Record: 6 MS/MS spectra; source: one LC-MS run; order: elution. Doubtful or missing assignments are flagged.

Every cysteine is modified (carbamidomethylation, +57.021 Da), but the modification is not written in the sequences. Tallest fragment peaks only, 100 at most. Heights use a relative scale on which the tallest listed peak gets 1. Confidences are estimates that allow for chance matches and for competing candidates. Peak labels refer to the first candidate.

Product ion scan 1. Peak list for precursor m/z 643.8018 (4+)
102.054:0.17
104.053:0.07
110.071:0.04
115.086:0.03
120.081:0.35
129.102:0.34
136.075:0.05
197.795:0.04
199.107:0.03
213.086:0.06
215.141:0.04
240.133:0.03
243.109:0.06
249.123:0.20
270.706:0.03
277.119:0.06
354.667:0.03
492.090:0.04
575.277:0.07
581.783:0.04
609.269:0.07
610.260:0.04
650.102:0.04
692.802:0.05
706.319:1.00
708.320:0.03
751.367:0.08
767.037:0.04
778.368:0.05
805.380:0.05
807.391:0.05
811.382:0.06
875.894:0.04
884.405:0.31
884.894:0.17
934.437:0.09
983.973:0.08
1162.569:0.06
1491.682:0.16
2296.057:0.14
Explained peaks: {"609.269": "y5", "706.319": "y6 +P", "805.380": "y7 +V", "934.437": "y8 +E", "778.368": "y14^2+", "983.973": "y18^2+", "2296.057": "y21 +NQS", "277.119": "b2 +FE", "884.405": "b16^2+", "875.894": "b16-NH3^2+", "249.123": "a2", "213.086": "int. PD", "243.109": "int. NQ", "102.054": "immonium E", "104.053": "immonium M", "110.071": "immonium H", "120.081": "immonium F"}
Best match: FENQSPDAKHRDAAAEVPSRDTM
Match confidence: 0.90
Could also be: none in contention
Mass error: +0.3 ppm; Species: Mus musculus; Neutral mass: 2571.178 Da

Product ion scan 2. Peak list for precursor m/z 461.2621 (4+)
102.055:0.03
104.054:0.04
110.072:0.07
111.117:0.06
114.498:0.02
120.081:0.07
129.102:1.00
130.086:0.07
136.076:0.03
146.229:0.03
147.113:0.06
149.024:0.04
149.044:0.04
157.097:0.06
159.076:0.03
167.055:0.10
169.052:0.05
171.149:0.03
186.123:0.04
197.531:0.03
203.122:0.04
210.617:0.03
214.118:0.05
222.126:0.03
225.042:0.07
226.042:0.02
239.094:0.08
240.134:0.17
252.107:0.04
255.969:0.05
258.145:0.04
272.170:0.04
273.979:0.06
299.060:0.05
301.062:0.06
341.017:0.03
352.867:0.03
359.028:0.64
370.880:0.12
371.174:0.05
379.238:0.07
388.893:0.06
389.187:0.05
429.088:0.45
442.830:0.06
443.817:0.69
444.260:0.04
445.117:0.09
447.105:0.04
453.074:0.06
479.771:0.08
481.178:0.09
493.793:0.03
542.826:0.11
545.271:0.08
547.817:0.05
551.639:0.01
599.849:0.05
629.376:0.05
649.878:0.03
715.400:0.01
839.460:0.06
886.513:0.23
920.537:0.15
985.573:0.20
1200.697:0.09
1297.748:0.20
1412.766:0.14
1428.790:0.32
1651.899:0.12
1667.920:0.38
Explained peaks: {"147.113": "y1 +K", "629.376": "y5", "379.238": "y6^2+ +K", "886.513": "y7 +E", "985.573": "y8 +V", "542.826": "y9^2+ +V", "599.849": "y10^2+ +N", "1297.748": "y11 +V", "1428.790": "y12 +M", "157.097": "b2 +GV", "545.271": "b5 +EKM", "130.086": "y1-NH3", "1667.920": "y14-H2O", "839.460": "b8-H2O", "129.102": "a2", "258.145": "a3", "371.174": "int. EKM-H2O", "389.187": "int. EKM", "102.055": "immonium E", "104.054": "immonium M"}
Best match: GVEKMVNVVEKRPTQK
Match confidence: 0.99
Could also be: none in contention
Mass error: -0.0 ppm; Species: Mus musculus; Neutral mass: 1841.019 Da

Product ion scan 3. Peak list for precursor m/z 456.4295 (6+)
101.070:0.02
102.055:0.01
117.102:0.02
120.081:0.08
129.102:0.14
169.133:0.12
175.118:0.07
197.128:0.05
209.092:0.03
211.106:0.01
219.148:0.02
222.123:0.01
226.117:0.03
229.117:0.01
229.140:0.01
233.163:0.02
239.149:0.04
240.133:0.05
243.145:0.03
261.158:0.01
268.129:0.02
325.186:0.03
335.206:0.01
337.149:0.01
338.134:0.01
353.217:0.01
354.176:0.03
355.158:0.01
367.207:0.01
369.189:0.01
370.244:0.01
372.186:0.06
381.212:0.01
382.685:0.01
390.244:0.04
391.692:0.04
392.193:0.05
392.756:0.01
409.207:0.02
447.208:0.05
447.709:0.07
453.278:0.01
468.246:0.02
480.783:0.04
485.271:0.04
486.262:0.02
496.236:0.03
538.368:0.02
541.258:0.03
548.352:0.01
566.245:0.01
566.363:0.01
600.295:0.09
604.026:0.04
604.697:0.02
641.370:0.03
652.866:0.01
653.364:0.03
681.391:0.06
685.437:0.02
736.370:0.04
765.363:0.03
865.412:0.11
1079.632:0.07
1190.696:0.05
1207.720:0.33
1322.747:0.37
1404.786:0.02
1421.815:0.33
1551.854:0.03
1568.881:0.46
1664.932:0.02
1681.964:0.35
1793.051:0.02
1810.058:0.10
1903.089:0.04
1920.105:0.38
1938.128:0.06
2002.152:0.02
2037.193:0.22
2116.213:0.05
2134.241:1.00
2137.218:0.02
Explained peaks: {"175.118": "y1 +R", "390.244": "y3 +SK", "1079.632": "y8", "1207.720": "y9 +K", "1322.747": "y10 +D", "1421.815": "y11 +V", "1568.881": "y12 +F", "1681.964": "y13 +L", "1810.058": "y14 +K", "604.026": "y14^3+", "1938.128": "y15 +Q", "2037.193": "y16 +V", "2134.241": "y17 +P", "243.145": "b2 +NK", "372.186": "b3 +E", "485.271": "b4 +L", "600.295": "b5 +D", "1190.696": "y9-NH3", "652.866": "y10-H2O^2+", "653.364": "y10-NH3^2+", "1404.786": "y11-NH3", "1551.854": "y12-NH3", "1664.932": "y13-NH3", "1793.051": "y14-NH3", "1920.105": "y15-H2O", "2116.213": "y17-H2O", "226.117": "b2-NH3", "354.176": "b3-H2O", "355.158": "b3-NH3", "468.246": "b4-NH3", "169.133": "int. PV-CO", "197.128": "int. PV", "229.117": "int. LD", "233.163": "int. LF-CO", "261.158": "int. LF", "325.186": "int. PVQ", "370.244": "int. QKL", "453.278": "int. PVQK", "566.363": "int. PVQKL", "101.070": "immonium Q", "102.055": "immonium E", "120.081": "immonium F"}
Best match: NKELDPVQKLFVDKIREYKSKR
Match confidence: 0.95
Could also be: none in contention
Mass error: -0.1 ppm; Neutral mass: 2732.533 Da

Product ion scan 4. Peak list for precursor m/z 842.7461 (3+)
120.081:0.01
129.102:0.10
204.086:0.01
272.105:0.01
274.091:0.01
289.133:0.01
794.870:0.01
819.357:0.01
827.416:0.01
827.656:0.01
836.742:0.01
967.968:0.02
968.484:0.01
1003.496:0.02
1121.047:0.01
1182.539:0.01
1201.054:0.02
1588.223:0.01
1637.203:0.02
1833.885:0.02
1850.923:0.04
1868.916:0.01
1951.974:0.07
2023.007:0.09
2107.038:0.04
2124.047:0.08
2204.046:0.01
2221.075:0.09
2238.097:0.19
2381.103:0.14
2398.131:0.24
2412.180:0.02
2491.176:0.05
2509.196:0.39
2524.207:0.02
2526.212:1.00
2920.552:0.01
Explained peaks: {"1951.974": "y17", "2023.007": "y18 +A", "2124.047": "y19 +T", "2238.097": "y20 +N", "2398.131": "y21 +C", "289.133": "b2 +KC", "967.968": "y17-NH3^2+", "1003.496": "y18-NH3^2+", "2107.038": "y19-NH3", "2221.075": "y20-NH3", "2381.103": "y21-NH3", "272.105": "b2-NH3", "1833.885": "b16-NH3", "836.742": "p-H2O^3+", "2526.212": "p", "120.081": "immonium F"}
Best match: KCNTATCATQRLANFLVRSSNN
Match confidence: 0.90
Could also be: none in contention
Mass error: -2.5 ppm; Species: Mus musculus; Neutral mass: 2525.216 Da

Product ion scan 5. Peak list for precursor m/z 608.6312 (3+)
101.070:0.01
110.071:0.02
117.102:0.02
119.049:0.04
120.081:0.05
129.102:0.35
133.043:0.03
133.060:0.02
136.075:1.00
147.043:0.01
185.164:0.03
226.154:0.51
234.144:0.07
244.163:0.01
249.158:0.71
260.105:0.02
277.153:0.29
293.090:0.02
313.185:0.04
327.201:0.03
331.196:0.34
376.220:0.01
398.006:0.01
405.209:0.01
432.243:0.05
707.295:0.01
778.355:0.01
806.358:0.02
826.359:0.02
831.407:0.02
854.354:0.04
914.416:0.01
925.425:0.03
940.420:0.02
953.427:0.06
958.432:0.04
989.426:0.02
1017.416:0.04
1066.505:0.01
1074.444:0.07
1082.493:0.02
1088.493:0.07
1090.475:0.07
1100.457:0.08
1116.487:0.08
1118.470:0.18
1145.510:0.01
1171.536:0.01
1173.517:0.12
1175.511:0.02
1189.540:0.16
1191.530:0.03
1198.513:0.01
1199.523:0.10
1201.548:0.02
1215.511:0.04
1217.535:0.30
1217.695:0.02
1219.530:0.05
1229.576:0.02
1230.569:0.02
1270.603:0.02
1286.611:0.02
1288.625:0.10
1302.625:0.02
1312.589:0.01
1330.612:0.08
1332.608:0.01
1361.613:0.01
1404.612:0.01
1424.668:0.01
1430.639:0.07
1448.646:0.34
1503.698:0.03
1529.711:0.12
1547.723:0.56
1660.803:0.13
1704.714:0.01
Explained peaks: {"234.144": "y2 +KS", "331.196": "y3 +P", "432.243": "y4 +T", "1288.625": "y11", "1448.646": "y12 +C", "1547.723": "y13 +V", "1660.803": "y14 +L", "277.153": "b2 +YL", "376.220": "b3 +V", "1082.493": "b9", "1229.576": "b10 +F", "313.185": "y3-H2O", "1270.603": "y11-H2O", "1430.639": "y12-H2O", "1529.711": "y13-H2O", "249.158": "a2", "226.154": "int. PK", "260.105": "int. VC", "327.201": "int. TPK", "120.081": "immonium F", "133.043": "immonium C(cam)", "136.075": "immonium Y", "1230.569": "b10 M+1"}
Best match: YLVCGERGFFYTPKS
Match confidence: 0.99
Could also be: none in contention
Mass error: +0.3 ppm; Species: Mus musculus; Neutral mass: 1822.872 Da

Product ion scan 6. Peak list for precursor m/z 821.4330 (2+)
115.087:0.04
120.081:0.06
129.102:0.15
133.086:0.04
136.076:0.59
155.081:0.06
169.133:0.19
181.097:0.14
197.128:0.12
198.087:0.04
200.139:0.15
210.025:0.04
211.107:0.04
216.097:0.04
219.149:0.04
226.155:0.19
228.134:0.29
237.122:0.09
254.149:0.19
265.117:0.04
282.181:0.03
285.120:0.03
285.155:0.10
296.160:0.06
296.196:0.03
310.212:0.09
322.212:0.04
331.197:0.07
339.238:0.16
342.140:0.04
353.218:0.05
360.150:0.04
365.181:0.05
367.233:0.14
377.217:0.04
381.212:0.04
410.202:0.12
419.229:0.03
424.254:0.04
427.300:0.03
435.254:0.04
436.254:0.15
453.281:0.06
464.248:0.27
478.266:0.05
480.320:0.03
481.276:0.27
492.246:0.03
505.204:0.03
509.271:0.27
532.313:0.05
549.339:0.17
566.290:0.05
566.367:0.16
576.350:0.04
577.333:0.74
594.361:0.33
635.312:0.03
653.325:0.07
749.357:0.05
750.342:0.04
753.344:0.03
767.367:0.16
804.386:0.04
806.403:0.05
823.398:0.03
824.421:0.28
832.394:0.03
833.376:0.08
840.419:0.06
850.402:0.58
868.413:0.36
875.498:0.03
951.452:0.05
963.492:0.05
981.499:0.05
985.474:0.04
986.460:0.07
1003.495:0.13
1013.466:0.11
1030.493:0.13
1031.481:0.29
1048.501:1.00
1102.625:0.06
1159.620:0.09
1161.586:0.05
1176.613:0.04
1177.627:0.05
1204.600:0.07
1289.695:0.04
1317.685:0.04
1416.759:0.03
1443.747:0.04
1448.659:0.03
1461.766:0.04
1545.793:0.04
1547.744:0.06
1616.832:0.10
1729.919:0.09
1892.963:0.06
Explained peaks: {"181.097": "y1 +Y-(amid)", "753.344": "y7", "951.452": "y9 +PT", "1048.501": "y10 +P", "1161.586": "y11 +L", "228.134": "b2 +NL", "285.155": "b3 +G", "481.276": "b5 +PV", "594.361": "b6 +L", "1102.625": "b11", "1461.766": "b15", "1030.493": "y10-H2O", "1031.481": "y10-NH3", "211.107": "b2-NH3", "365.181": "b4-NH3", "464.248": "b5-NH3", "576.350": "b6-H2O", "577.333": "b6-NH3", "1443.747": "b15-H2O", "200.139": "a2", "453.281": "a5", "566.367": "a6", "155.081": "int. GP", "169.133": "int. PV-CO", "197.128": "int. PV", "198.087": "int. TN-H2O", "216.097": "int. TN", "254.149": "int. GPV", "296.160": "int. PPT", "310.212": "int. PVL", "360.150": "int. GSNT", "367.233": "int. LGPV", "410.202": "int. PPTN", "509.271": "int. PPTNV", "566.290": "int. PPTNVG", "136.076": "immonium Y"}
Best match: NLGPVLPPTNVGSNTY-(amid)
Match confidence: 0.70
Could also be: NLGPVLPTPNVGSNTY-(amid), 0.30
Neutral mass: 1640.851 Da

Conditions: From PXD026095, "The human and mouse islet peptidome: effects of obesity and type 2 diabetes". The study's record names Homo sapiens and Mus musculus. No protease was added before measurement. MS/MS acquired on Q Exactive.